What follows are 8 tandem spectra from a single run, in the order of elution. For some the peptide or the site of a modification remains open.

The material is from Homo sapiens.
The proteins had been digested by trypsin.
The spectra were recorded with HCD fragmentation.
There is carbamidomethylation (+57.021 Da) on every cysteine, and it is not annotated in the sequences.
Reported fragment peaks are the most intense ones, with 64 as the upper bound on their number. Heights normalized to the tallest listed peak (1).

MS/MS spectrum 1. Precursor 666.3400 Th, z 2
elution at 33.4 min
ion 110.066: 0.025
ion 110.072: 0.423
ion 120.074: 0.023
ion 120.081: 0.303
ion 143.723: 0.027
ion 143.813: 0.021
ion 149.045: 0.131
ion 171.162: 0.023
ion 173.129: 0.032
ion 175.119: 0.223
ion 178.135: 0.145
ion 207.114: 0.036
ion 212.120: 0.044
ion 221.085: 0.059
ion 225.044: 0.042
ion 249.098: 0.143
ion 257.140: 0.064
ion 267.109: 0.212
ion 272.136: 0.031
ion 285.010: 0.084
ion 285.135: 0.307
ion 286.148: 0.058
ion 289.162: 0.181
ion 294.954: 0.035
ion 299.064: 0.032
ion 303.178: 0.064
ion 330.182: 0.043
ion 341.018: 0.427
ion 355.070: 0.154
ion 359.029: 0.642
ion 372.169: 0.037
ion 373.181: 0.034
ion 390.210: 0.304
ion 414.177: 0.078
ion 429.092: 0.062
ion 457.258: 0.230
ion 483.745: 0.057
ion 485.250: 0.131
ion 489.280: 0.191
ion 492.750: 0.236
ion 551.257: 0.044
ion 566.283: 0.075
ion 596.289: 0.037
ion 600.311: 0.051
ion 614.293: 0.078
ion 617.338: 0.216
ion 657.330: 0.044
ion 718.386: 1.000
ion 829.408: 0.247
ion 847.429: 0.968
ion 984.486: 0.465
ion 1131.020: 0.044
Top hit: LSFHQ(deam)TQVSQR
ID confidence: 0.99
Share of listed intensity explained: 69% | Protein: FAST kinase domain-containing protein 4 (TBRG4, Q969Z0) | Position in protein: 305-315
Peak identities: y6 = 718.386; y7 = 847.429; y8 = 984.486; H immonium = 110.072; internal FH = 285.135; y3 = 390.210; F immonium = 120.081; y8^2+ = 492.750; a4 = 457.258; y1 = 175.119; y5 = 617.338; internal HQ(deam) = 267.109; y4 = 489.280; b4 = 485.250; internal FHQ(deam) = 414.177; b5 = 614.293; y9^2+ = 566.283; y2 = 303.178; internal FH-CO = 257.140; y2-NH3 = 286.148; y8-H2O^2+ = 483.745; y5-NH3 = 600.311; precursor-H2O^2+ = 657.330; b3-H2O = 330.182; internal SFH = 372.169; b5-H2O = 596.289; y3-NH3 = 373.181; a2 = 173.129

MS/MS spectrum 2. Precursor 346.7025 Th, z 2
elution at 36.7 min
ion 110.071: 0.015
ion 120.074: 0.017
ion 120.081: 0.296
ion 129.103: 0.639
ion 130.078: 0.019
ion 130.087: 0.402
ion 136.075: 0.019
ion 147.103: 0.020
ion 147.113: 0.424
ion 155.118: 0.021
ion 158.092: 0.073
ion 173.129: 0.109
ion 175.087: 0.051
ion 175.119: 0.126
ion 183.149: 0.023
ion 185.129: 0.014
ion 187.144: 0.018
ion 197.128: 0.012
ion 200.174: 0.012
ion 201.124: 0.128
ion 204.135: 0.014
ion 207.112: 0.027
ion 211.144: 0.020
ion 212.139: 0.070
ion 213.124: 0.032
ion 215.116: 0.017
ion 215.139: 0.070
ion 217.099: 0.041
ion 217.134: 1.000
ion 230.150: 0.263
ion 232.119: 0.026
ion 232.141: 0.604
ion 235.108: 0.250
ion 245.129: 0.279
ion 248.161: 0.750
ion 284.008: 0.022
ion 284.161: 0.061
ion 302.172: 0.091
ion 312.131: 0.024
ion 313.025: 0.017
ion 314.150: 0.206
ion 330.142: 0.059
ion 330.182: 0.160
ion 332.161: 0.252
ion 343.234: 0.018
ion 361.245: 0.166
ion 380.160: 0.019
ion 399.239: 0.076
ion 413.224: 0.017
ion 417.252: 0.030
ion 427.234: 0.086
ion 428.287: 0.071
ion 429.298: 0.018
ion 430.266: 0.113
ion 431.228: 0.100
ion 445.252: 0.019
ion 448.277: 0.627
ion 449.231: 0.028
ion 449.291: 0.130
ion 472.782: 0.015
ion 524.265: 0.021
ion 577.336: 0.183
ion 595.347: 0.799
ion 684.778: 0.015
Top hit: PFSLTK
ID confidence: 0.75
Other candidates: PFSITK (0.25)
Peak identities under the best match: a2 = 217.134; y5 = 595.347; y2 = 248.161; y1-H2O = 129.103; y4 = 448.277; y1 = 147.113; y1-NH3 = 130.087; F immonium = 120.081; b2 = 245.129; y2-H2O = 230.150; b3 = 332.161; internal FS = 235.108; b3-H2O = 314.150; y5-H2O = 577.336; y3 = 361.245; internal SL = 201.124; y4-H2O = 430.266; internal SL-CO = 173.129; internal SLT = 302.172; b4-H2O = 427.234; internal LT = 215.139; internal SLT-H2O = 284.161; internal FS-H2O = 217.099; internal FS-CO = 207.112; y3-H2O = 343.234; internal LT-CO = 187.144; internal LT-H2O = 197.128

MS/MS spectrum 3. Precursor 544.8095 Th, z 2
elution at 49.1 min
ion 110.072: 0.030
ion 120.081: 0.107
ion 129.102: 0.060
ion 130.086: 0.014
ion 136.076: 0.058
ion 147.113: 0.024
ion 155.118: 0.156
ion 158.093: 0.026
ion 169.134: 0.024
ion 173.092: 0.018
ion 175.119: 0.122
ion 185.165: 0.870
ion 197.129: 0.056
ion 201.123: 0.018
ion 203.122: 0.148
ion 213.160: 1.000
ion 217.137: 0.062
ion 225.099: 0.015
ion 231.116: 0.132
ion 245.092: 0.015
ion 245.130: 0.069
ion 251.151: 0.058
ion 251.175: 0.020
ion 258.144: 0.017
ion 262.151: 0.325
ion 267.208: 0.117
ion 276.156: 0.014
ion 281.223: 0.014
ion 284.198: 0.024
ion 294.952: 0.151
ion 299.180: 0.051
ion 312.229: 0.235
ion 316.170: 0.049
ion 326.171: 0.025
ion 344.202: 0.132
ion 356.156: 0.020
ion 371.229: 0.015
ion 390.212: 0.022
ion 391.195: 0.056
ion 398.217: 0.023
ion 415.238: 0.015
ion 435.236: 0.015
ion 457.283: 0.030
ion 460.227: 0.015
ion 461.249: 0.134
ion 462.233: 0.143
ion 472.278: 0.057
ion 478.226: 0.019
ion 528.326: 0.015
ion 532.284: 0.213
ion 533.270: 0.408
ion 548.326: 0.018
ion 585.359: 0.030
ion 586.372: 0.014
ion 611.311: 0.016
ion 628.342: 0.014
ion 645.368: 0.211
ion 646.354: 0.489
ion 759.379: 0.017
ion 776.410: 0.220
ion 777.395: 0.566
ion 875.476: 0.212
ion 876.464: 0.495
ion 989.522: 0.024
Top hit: VLVMLAAQ(deam)SR
ID confidence: 0.99
Share of listed intensity explained: 69% | Protein: FAST kinase domain-containing protein 4 (TBRG4, Q969Z0) | Position in protein: 261-270
Peak identities: b2 = 213.160; a2 = 185.165; y7 = 777.395; y8 = 876.464; y6 = 646.354; y5 = 533.270; y2 = 262.151; b3 = 312.229; internal VM-CO = 203.122; y4 = 462.233; internal LVM = 344.202; internal VM = 231.116; y1 = 175.119; internal ML = 245.130; internal ML-CO = 217.137; y3 = 391.195; internal MLA = 316.170; internal LVML = 457.283; y1-NH3 = 158.093; y7-H2O = 759.379; internal VMLA = 415.238; y6-H2O = 628.342

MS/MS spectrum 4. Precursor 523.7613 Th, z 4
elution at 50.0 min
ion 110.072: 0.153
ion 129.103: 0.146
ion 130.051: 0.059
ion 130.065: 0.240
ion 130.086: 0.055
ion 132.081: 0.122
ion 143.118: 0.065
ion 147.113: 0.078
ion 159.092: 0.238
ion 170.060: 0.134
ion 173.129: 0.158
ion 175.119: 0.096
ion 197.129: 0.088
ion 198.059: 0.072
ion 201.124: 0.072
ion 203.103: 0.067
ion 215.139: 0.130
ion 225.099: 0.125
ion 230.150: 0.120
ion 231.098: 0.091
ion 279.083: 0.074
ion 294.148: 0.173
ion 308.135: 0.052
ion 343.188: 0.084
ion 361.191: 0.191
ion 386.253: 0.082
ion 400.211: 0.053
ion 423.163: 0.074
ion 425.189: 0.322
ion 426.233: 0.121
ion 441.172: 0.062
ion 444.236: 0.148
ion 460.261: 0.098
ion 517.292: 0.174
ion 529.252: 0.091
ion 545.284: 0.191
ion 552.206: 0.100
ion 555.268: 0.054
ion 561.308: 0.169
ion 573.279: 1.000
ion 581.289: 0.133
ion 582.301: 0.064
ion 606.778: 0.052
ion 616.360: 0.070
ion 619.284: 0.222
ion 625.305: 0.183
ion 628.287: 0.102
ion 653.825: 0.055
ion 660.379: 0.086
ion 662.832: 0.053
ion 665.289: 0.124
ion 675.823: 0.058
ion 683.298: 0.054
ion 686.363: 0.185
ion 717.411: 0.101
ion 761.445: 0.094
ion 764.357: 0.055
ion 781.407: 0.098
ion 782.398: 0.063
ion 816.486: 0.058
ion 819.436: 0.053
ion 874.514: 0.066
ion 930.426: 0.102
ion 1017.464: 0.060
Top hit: RWTEIEDSHTLVTVMM(ox)K
ID confidence: 0.95
Other candidates: RWTEIEDSHTLVTVM(ox)MK (0.05)
Share of listed intensity explained: 65% | Protein: FAST kinase domain-containing protein 4 (TBRG4, Q969Z0) | Position in protein: 214-230
Peak identities under the best match: b4 = 573.279; y3 = 425.189; W immonium = 159.092; b10-H2O^2+ = 619.284; a4 = 545.284; y3-CH4SO = 361.191; b5 = 686.363; y5 = 625.305; y2 = 294.148; y5-CH4SO = 561.308; internal VT-CO = 173.129; H immonium = 110.072; b3 = 444.236; y1-H2O = 129.103; internal TL = 215.139; internal SH = 225.099; y2-CH4SO = 230.150; b10^2+ = 628.287; b7 = 930.426; y4-CH4SO = 460.261; internal TE = 231.098; internal TL-H2O = 197.129; y6-CH4SO = 660.379; b2 = 343.188; y1 = 147.113; internal MM(ox) = 279.083; internal VT = 201.124; internal TE-CO = 203.103; internal DSHT = 441.172; b8 = 1017.464; b11-H2O^2+ = 675.823; y1-NH3 = 130.086; b4-H2O = 555.268

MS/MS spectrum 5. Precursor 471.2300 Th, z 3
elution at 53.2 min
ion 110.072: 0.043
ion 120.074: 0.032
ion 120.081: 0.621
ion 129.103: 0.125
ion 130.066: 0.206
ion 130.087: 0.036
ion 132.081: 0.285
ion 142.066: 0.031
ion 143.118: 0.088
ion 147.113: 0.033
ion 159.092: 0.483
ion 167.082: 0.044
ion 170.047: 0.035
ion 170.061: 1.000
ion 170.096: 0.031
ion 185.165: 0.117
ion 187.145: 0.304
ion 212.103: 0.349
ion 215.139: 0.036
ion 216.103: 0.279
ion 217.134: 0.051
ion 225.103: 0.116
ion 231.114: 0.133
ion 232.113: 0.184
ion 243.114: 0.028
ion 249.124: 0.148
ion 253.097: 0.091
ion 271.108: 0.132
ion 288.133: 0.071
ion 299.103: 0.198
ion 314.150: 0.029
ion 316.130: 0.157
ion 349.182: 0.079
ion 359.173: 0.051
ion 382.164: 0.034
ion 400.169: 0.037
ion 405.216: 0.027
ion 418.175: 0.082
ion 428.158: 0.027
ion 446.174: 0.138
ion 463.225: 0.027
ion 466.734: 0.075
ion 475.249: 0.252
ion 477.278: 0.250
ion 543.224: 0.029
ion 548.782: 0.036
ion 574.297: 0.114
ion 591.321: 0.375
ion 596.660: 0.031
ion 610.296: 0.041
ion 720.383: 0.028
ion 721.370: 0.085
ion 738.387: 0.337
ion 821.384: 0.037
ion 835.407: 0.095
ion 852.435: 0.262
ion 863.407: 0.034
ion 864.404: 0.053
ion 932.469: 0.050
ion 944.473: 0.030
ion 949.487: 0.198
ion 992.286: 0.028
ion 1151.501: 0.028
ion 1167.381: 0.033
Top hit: WEFPNFNSRSK
ID confidence: 0.99
Share of listed intensity explained: 48% | Protein: FAST kinase domain-containing protein 4 (TBRG4, Q969Z0) | Position in protein: 566-576
Peak identities: F immonium = 120.081; W immonium = 159.092; y5 = 591.321; internal PN = 212.103; y6 = 738.387; y7 = 852.435; y8^2+ = 475.249; y4 = 477.278; y8 = 949.487; b2 = 316.130; y1-H2O = 129.103; y5-NH3 = 574.297; y7-NH3 = 835.407; y6-NH3 = 721.370; y8-NH3^2+ = 466.734; a2 = 288.133; internal FPN = 359.173; y8-NH3 = 932.469; y9^2+ = 548.782; y1-NH3 = 130.087; y1 = 147.113; y6-H2O = 720.383

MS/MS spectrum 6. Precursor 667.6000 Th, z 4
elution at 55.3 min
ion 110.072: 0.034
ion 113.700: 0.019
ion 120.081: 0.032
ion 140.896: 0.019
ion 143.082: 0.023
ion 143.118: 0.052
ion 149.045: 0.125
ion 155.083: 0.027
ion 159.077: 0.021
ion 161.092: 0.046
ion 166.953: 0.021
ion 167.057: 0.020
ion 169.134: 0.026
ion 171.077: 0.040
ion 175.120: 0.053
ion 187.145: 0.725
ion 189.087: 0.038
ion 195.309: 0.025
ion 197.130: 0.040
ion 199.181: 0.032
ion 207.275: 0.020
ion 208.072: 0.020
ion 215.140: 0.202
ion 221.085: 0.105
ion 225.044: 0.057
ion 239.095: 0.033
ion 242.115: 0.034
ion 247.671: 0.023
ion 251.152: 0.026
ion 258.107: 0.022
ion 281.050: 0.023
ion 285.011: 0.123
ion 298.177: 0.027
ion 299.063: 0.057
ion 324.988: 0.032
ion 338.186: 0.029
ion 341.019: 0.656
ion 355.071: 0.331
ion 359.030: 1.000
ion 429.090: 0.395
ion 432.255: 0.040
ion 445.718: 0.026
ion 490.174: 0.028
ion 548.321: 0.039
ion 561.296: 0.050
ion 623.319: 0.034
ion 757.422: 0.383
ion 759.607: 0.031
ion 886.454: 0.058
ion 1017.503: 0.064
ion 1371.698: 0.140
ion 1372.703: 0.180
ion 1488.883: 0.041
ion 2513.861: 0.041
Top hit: TLTSSATSPISHLPGSLMEPVEKER
ID confidence: 0.90
Share of listed intensity explained: 36% | Protein: FAST kinase domain-containing protein 4 (TBRG4, Q969Z0) | Position in protein: 38-62
Peak identities: a2 = 187.145; y6 = 757.422; b2 = 215.140; y12 iso1 = 1372.703; y12 = 1371.698; y8 = 1017.503; y7 = 886.454; y1 = 175.120; b6 = 561.296; b2-H2O = 197.130; y3 = 432.255; internal PISHL = 548.321; internal PGS = 242.115; H immonium = 110.072; internal ISH = 338.186; b3-H2O = 298.177

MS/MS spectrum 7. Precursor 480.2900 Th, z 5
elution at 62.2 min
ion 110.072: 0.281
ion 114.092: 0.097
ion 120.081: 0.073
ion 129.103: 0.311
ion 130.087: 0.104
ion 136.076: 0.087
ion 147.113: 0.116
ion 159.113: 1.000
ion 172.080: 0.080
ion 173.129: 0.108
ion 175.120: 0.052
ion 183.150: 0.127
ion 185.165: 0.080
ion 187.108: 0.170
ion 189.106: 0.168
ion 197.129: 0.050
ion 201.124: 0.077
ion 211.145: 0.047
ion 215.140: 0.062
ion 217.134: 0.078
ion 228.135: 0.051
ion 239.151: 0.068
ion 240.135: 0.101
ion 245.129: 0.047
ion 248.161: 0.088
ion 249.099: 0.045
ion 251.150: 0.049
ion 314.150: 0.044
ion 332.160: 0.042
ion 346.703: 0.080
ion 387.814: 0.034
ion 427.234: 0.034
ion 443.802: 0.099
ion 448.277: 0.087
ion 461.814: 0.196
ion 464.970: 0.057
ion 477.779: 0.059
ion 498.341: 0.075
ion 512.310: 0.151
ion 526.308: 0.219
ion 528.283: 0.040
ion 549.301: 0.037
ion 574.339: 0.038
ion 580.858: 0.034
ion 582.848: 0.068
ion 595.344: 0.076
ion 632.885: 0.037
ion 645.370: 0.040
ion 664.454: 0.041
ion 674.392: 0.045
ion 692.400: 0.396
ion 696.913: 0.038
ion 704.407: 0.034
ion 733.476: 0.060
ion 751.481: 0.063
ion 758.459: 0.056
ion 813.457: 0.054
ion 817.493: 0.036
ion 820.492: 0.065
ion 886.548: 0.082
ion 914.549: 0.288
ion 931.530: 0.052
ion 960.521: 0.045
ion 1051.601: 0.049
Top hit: SVPLLRAISYHLVQKPFSLTK
ID confidence: 0.90
Share of listed intensity explained: 59% | Protein: FAST kinase domain-containing protein 4 (TBRG4, Q969Z0) | Position in protein: 272-292
Peak identities: a2 = 159.113; y6 = 692.400; y1-H2O = 129.103; H immonium = 110.072; b2 = 187.108; internal PL-CO = 183.150; y1 = 147.113; internal IS-CO = 173.129; y1-NH3 = 130.087; y2 = 248.161; y4 = 448.277; Y immonium = 136.076; y6^2+ = 346.703; internal PF-CO = 217.134; internal IS = 201.124; y5 = 595.344; F immonium = 120.081; y7 = 820.492; internal LT = 215.140; y8-NH3 = 931.530; internal VQ = 228.135; internal VP = 197.129; internal HL = 251.150; internal PF = 245.129; internal PL = 211.145; y6-H2O = 674.392; internal PFS-H2O = 314.150; internal PFS = 332.160; internal PLLRAI = 664.454; y10^2+ = 580.858

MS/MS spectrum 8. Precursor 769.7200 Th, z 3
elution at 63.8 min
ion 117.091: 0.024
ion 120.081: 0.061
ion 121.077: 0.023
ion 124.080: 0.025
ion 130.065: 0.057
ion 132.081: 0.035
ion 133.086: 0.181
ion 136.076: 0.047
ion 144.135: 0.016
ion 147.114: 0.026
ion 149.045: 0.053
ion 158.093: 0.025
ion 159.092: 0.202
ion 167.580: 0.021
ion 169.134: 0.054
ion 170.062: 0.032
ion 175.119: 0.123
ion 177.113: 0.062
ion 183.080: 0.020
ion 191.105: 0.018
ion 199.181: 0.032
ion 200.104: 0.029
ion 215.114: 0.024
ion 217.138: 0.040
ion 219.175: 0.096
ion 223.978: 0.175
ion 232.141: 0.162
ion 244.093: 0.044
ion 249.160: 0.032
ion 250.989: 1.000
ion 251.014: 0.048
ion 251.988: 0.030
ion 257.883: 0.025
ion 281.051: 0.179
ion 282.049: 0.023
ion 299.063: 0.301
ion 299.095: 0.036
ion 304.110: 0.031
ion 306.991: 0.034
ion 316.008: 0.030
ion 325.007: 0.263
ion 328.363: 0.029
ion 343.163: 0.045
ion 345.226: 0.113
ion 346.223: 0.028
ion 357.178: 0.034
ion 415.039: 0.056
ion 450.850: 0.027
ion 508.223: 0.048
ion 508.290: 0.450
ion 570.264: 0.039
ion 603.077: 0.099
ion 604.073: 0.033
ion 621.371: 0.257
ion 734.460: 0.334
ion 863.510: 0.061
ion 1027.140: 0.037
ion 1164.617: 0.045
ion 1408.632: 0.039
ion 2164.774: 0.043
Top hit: LMDNIDQAQLDWELIYIGR with an M+1 precursor
ID confidence: 0.65
Other candidates: LMDN(deam)IDQAQLDWELIYIGR (0.10); LMDNIDQ(deam)AQLDWELIYIGR (0.10); LMDNIDQAQ(deam)LDWELIYIGR (0.10)
Protein: Procollagen galactosyltransferase 2 (COLGALT2, Q8IYK4) | Position in protein: 452-470
Peak identities under the best match: y4 = 508.290; y6 = 734.460; y5 = 621.371; W immonium = 159.092; y2 = 232.141; y1 = 175.119; y3 = 345.226; y7 = 863.510; Y immonium = 136.076; y9 = 1164.617; internal DNI = 343.163; a2 = 217.138; b5-NH3 = 570.264; internal IDQ = 357.178; y1-NH3 = 158.093; y2-NH3 = 215.114